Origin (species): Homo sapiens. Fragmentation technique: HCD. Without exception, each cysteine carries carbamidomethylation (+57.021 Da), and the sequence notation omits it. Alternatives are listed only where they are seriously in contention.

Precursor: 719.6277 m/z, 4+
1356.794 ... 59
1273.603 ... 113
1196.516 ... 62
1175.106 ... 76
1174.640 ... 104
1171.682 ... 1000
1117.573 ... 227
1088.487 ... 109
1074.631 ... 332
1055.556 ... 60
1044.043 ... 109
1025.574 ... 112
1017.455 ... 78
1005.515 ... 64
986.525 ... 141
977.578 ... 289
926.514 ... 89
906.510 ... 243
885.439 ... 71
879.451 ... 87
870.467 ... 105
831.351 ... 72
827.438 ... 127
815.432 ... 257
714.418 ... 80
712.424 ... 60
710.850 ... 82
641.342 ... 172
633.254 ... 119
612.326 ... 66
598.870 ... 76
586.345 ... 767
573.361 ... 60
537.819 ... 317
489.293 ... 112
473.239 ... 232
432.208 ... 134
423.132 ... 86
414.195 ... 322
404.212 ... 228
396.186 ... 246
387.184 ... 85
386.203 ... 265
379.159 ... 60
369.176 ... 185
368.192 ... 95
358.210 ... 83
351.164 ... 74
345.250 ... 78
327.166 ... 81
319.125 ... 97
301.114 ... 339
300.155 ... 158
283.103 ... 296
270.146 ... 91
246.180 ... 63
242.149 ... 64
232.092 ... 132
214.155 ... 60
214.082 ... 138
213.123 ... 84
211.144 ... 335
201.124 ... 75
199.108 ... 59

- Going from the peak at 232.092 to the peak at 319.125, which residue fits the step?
  For a gap of 87.033, the match is serine (S), with residue mass 87.032.

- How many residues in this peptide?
  It has 27 residues.

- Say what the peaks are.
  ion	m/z
y2	246.180
y3	345.250
y5	573.361
y9	977.578
y9^2+	489.293
y10	1074.631
y10^2+	537.819
y11	1171.682
y11^2+	586.345
y13	1356.794
y14^2+	714.418
y17^2+	906.510
y18^2+	986.525
y19^2+	1044.043
y20^2+	1117.573
y22^3+	815.432
b3	232.092
b4	319.125
b5	432.208
b3-18	214.082
b4-18	301.114
b5-18	414.195
a5	404.212
int PT	199.108
int SL	201.124
int LP	211.144
int PLF	358.210
int FDC	423.132
int PLFD	473.239
int PTWAGK	641.342

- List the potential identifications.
  SGSSLPLFDCPTWAGKPPPGLHLDVVK
Match probability: 0.99